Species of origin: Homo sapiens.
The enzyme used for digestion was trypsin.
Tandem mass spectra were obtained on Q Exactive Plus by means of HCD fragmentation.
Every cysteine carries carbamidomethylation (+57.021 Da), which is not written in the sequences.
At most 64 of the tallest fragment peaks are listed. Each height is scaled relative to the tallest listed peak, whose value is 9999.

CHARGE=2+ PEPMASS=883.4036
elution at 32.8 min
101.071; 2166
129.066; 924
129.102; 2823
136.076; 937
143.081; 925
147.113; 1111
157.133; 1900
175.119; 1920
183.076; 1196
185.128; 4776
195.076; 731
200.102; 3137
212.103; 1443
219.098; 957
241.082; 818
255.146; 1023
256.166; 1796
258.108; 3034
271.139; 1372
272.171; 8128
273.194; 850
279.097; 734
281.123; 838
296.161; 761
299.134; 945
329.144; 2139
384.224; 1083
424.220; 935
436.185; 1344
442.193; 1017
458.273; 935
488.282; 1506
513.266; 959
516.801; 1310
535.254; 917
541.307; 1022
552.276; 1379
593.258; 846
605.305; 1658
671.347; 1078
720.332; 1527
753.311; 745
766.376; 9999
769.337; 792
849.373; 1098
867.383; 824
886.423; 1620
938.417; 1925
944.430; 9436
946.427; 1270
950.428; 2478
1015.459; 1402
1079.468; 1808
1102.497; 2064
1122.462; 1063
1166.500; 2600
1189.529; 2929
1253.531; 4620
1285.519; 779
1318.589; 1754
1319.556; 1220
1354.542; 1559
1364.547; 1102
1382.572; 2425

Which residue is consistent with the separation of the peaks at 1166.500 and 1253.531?
Between the peaks lies a gap of 87.031, matching serine (S), for which the residue mass is 87.032.

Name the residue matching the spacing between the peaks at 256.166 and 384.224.
The interval measures 128.058 and matches glutamine (Q), residue mass 128.059.

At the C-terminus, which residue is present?
Arginine (R)

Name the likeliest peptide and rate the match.
LAAQESSETEDM(+15.99)SVPR 99%

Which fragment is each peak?
272.171 (y2) | 185.128 (b2) | 1253.531 (y11) | 1189.529 (y11-64) | 1166.500 (y10) | 950.428 (y8) | 1382.572 (y12) | 101.071 (immonium Q) | 329.144 (internal AQE) | 1102.497 (y10-64) | 175.119 (y1) | 157.133 (a2) | 1079.468 (y9) | 256.166 (b3) | 605.305 (y5) | 886.423 (y8-64) | 720.332 (y6) | 271.139 (internal AAQ) | 849.373 (y7) | 384.224 (b4) | 255.146 (y2-17) | 541.307 (y5-64) | 513.266 (b5) | 458.273 (y4)

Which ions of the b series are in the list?
b2, b3, b4 and b5.

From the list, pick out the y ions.
y1, y2, y4, y5, y6, y7, y8, y9, y10, y11 and y12.

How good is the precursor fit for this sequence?
The calculated m/z is 883.3991, so the error is +5.1 ppm.

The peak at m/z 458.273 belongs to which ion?
m/z 458.273 is assigned as y4, that is, the last 4 residues (SVPR), charge 1+.